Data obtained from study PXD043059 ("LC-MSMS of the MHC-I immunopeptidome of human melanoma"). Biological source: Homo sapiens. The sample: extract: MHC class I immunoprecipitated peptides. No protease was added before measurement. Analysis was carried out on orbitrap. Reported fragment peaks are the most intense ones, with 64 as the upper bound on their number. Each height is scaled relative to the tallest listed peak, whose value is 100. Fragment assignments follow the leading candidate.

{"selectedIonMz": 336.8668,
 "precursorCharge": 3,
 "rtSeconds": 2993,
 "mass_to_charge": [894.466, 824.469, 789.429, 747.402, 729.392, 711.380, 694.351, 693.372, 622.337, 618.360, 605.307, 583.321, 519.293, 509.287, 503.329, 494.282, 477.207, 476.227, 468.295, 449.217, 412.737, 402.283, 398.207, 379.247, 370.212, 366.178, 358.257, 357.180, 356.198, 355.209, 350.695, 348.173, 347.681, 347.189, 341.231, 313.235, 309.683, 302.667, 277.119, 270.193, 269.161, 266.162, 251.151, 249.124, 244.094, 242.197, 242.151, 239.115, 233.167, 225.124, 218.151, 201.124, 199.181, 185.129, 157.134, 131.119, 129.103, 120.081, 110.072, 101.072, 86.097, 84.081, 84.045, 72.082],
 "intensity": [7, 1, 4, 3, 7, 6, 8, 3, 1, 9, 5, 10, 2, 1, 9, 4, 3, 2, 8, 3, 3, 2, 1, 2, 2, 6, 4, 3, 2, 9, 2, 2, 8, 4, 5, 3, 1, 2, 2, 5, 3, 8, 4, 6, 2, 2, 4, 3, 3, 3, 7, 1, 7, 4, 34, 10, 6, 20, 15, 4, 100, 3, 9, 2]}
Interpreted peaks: {"y2 +KA": 218.151, "y3 +H": 355.209, "y4 +L": 468.295, "y5 +D": 583.321, "y6 +Q": 711.380, "y6++": 356.198, "y7 +L": 824.469, "y7++": 412.737, "b2 +AL": 185.129, "y2-NH3": 201.124, "y6-H2O": 693.372, "y6-NH3": 694.351, "y6-H2O++": 347.189, "y6-NH3++": 347.681, "a2": 157.134, "int(LQ)": 242.151, "int(QD)": 244.094, "int(LH)": 251.151, "int(HK)": 266.162, "int(LQD)": 357.180, "int(DLH)": 366.178, "int(LHK)": 379.247, "imm(Q-NH3)": 84.045, "imm(K-NH3)": 84.081, "imm(L/I)": 86.097, "imm(Q)": 101.072, "imm(H)": 110.072}
Putative peptide: ALLQDLHKA
Chance of being right: 99%
Chemical formula: C45H77N13O13
Calculated monoisotopic mass: 1007.5764 Da
Intensity explained: 63%
Backbone bonds with an ion: 6 of 8
Protein's organism: Homo sapiens
Neutral mass: 1007.579 Da
Order not shown by the fragments: A1-L2, K8-A9